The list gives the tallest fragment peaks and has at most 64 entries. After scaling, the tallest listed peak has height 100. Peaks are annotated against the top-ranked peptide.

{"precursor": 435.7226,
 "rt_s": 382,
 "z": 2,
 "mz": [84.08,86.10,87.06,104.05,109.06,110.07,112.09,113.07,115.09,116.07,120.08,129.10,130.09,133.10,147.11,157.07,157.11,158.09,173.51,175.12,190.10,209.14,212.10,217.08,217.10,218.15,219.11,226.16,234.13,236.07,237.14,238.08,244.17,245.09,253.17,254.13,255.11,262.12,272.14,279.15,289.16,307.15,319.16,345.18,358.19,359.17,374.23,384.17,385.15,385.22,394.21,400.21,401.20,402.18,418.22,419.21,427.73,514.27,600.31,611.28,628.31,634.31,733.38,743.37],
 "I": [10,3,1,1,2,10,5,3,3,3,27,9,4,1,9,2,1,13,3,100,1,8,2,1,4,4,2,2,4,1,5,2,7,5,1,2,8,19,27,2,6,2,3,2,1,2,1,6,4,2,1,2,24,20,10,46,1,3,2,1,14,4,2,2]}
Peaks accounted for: 147.11 y1+ +K | 319.16 y3+ +GD | 634.31 y6+ +SEV | 733.38 y7+ +V | 237.14 b2+ +HV | 129.10 y1-H2O+ | 130.09 y1-NH3+ | 358.19 y7-H2O++ | 209.14 a2+ | 84.08 imm(K-NH3) | 110.07 imm(H)
Matches:
#1 HVSEVGDK 0.99
Calculated monoisotopic mass: 869.4243 Da | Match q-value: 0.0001 | From protein: Serine palmitoyltransferase 2 (LCB2, P40970) | Residues: 514-521 | Precursor neutral mass: 869.431 Da | Order not fixed by the main ion series: S3-V5, G6-D7

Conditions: Sample source (organism): Saccharomyces cerevisiae. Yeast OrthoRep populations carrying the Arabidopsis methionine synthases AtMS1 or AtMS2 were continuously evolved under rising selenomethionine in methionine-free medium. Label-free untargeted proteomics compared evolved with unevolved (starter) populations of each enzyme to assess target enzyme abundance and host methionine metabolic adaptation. The sample: method: nano C18 LC, Orbitrap Fusion DDA, label-free. Proteins were digested with trypsin. Spectra were acquired by HCD fragmentation.